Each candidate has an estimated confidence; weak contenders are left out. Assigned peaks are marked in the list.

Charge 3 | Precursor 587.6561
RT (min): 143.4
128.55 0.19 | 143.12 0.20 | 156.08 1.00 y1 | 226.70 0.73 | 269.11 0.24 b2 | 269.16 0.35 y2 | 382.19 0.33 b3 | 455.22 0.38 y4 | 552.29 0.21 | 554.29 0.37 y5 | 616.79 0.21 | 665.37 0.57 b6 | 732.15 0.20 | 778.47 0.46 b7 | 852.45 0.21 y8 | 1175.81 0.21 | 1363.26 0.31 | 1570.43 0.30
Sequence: MHILLGLMGLQVGELH
Estimated confidence: 99%
Error: -0.7 ppm | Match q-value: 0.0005 | Order not shown by the fragments: M1-H2, L4-G6, G9-Q11, G13-E14

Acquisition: Organism: Homo sapiens. Recorded for this sample: strain: HEK293T; material: nuclear extract; extract: pull-down with biotinylated G4-containing core promoter DNA; treatment: vehicle (DMSO). Proteolysis: trypsin. These are HCD spectra acquired on Orbitrap Exploris 480.